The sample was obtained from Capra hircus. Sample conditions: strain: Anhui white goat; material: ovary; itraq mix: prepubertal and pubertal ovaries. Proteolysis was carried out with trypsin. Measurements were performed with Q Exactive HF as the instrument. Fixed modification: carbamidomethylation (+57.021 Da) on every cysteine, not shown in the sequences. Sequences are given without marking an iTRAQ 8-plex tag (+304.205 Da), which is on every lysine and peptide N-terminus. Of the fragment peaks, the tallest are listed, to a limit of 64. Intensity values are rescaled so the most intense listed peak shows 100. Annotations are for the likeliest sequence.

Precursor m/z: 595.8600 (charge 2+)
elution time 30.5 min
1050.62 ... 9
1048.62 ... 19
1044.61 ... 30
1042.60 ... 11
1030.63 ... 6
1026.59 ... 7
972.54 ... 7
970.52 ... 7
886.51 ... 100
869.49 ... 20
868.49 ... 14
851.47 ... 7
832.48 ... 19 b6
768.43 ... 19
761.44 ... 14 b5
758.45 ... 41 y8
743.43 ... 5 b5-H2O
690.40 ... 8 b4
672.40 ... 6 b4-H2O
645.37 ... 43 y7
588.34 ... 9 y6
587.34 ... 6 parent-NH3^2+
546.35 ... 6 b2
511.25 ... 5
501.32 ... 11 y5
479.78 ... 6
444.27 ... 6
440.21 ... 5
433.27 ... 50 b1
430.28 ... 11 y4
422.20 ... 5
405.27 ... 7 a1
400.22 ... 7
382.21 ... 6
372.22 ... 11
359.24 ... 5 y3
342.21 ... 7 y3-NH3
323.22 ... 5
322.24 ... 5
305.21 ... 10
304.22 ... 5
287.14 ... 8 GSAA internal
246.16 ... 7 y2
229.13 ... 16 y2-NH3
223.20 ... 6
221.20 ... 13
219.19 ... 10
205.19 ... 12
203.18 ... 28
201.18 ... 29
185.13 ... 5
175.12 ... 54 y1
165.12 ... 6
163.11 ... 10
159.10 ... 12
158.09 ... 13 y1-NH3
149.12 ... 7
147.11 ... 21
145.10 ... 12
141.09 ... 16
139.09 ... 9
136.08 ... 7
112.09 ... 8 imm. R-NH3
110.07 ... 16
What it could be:
#1 QLGSAALAR (99%)
Formula: C44[13C]7H91N16[15N]O15 | Mass error: -2.6 ppm | Share of listed intensity explained: 39% | Observed mass: 1189.705 Da | Stretches of unproven order: none